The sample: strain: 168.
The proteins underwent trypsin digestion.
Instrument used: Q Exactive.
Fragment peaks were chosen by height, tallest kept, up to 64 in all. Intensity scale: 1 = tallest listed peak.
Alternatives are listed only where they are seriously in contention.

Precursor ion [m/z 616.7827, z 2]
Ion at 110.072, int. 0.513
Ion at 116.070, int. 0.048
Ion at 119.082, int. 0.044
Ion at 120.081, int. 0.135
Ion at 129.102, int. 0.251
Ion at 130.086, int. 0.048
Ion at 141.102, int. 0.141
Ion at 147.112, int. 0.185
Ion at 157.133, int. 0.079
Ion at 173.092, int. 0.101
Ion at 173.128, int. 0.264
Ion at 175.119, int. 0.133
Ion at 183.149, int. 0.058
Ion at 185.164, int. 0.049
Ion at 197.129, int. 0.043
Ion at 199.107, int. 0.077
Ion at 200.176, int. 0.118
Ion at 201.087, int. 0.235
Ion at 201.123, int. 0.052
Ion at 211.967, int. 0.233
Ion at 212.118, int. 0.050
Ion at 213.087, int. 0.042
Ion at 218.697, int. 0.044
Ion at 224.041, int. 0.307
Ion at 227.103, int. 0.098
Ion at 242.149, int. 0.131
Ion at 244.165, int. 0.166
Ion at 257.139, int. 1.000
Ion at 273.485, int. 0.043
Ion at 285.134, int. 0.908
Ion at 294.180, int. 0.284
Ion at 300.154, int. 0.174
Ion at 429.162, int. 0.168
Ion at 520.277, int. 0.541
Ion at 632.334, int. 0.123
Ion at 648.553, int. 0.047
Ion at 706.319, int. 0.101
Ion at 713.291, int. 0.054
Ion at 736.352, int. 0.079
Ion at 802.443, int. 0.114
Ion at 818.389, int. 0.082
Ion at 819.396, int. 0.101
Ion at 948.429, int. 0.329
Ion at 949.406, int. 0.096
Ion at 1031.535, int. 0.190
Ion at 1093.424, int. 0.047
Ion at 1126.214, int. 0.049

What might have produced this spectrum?
HFPDTDPEFK (secure)

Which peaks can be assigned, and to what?
ion	m/z
y1	147.11
y2	294.18
y4	520.28
y6	736.35
y8	948.43
b2	285.13
b6	713.29
y1-H2O	129.10
y1-NH3	130.09
a2	257.14
int PE-CO	199.11
int PD	213.09
int PE	227.10
int PDTD	429.16
Imm-H	110.07
Imm-F	120.08